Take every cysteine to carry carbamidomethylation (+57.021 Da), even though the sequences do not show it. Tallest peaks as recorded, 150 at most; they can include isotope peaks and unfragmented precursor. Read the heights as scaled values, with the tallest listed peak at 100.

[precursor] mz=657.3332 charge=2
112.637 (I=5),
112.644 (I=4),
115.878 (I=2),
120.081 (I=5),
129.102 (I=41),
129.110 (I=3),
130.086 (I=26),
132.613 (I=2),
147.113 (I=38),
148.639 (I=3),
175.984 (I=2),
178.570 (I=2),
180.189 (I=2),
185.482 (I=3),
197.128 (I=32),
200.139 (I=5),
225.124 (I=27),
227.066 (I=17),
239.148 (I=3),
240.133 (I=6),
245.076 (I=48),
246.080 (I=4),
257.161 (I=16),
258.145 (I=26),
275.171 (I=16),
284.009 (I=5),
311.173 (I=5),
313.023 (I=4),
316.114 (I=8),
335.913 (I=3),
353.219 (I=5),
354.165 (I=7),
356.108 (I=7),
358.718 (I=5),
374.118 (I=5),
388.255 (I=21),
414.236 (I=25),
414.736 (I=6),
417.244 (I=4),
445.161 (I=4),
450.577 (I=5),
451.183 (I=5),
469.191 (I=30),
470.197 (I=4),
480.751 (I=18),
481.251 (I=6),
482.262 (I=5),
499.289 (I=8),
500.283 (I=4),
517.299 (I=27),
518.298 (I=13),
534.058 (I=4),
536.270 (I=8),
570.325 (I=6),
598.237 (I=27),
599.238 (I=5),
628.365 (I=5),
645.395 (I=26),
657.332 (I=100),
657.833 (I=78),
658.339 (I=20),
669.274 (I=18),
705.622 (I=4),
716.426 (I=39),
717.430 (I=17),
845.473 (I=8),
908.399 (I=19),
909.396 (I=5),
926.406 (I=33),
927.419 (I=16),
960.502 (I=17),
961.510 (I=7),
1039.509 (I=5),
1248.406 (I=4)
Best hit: (pyro)-QLEDEAKELQK
Estimated confidence: 99%
Runners-up: none found
Mods: cyclisation to pyroglutamate on the N-terminus | Molecular formula: C56H92N14O22 | Theoretical neutral mass: 1312.6511 Da | Error: +0.6 ppm | Intensity explained: 89% | Bond coverage: 9 of 10 | Protein: Proenkephalin-A (PENK, P01210) | Organism: Homo sapiens | Neutral mass: 1312.652 Da
Peaks accounted for:
parent^2: 657.332
parent^2 isotope: 657.833
int ED: 245.076
y1-18: 129.102
y6: 716.426
y1: 147.113
b8: 926.406
a2: 197.128
b4: 469.191
b2: 225.124
y4: 517.299
b5: 598.237
y5: 645.395
y2-17: 258.145
y1-17: 130.086
y7-18^2: 414.236
y3: 388.255
parent^2 2nd isotope: 658.339
b8-18: 908.399
y8^2: 480.751
b6: 669.274
y6 isotope: 717.430
y8: 960.502
int ED-18: 227.066
y2-18: 257.161
y2: 275.171
y4 isotope: 518.298
y9-18^2: 536.270
int DEA: 316.114
y4-18: 499.289
y7: 845.473
int EDE-18: 356.108
y8 isotope: 961.510
b3: 354.165
y7-18^2 isotope: 414.736
y8^2 isotope: 481.251
b9: 1039.509
int AK: 200.139
b4-18: 451.183
b5 isotope: 599.238
b8-18 isotope: 909.396
y5-17: 628.365
y6^2: 358.718
int EDE: 374.118
b4 isotope: 470.197
int ED isotope: 246.080

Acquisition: Biological source: Homo sapiens. The data were collected using HCD fragmentation.